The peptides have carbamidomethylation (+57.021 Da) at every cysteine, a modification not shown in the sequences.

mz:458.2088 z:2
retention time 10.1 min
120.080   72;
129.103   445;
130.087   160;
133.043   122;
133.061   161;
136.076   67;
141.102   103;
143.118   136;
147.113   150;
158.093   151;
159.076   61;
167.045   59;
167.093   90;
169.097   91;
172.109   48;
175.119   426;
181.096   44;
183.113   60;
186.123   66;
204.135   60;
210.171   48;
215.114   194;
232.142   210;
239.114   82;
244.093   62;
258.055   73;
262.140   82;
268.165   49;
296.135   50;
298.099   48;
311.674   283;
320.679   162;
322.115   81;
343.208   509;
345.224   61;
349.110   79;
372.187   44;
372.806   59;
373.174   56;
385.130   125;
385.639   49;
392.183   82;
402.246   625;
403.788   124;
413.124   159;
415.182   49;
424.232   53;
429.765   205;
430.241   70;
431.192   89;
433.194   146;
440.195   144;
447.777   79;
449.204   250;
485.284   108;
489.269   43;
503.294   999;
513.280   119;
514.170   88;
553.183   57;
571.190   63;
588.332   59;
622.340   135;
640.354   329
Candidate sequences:
- [Formyl]-SCHTGLGR (90%)
Formula: C35H58N14O13S | Theoretical neutral mass: 914.4028 Da | Intensity explained: 55% | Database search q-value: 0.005 | Protein match: Serotransferrin (TF, Q29443) | Species: Bos taurus | Order not shown by the fragments: S1-C2
What each peak is: 133.043 (C(cam) immonium); 158.093 (y(1)-NH3); 159.076 (internal TG); 175.119 (y(1)); 215.114 (y(2)-NH3); 232.142 (y(2)); 239.114 (internal HT); 258.055 (b(2)-H2O); 296.135 (internal HTG); 298.099 (internal CH); 311.674 (y(6)-H2O^2+); 320.679 (y(6)^2+); 345.224 (y(3)); 385.130 (a(3)); 392.183 (y(7)-NH3^2+); 402.246 (y(4)); 413.124 (b(3)); 449.204 (parent-H2O^2+); 485.284 (y(5)-H2O); 503.294 (y(5)); 514.170 (b(4)); 553.183 (b(5)-H2O); 571.190 (b(5)); 622.340 (y(6)-H2O); 640.354 (y(6))

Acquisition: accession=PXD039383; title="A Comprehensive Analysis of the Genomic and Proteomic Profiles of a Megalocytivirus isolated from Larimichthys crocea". The sample was obtained from Megalocytivirus sp. Conditions of this sample: strain: FD201807; material: supernatant of virus-infected cells; genome: OQ475017. The sample was digested using trypsin. These are HCD spectra acquired on Q Exactive HF.